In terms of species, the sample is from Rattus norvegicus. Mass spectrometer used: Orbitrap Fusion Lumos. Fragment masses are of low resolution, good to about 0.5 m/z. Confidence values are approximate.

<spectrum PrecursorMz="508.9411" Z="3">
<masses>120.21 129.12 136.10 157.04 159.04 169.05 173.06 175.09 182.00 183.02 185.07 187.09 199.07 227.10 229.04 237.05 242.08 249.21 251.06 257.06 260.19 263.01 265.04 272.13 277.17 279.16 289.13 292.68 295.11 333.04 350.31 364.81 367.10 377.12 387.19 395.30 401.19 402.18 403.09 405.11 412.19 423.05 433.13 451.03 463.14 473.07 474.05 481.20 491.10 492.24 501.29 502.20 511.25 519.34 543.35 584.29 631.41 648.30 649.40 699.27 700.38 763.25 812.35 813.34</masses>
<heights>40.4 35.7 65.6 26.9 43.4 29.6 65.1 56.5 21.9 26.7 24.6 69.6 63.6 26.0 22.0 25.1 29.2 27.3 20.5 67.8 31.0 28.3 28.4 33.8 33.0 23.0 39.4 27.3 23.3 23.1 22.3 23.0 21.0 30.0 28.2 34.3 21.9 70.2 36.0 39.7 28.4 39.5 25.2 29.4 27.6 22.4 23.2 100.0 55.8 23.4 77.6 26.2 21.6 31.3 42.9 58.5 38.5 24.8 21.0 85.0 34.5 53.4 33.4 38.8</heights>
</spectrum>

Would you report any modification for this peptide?
Yes, oxidation on M9.

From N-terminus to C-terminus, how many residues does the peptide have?
The peptide has 13 residues.

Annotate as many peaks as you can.
  175.09 y1 +R
  289.13 y2 +N
  402.18 y3 +L
  501.29 y4 +V
  648.30 y5 +M[Oxidation]
  763.25 y6 +D
  159.04 b2 +TG
  157.04 y1-H2O
  242.08 b3-H2O
  405.11 b4-H2O
  136.10 immonium Y
  502.20 y4 iso1

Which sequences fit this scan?
TGTYILIDM[Oxidation]VLNR
Confidence in the match: secure

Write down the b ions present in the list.
b2.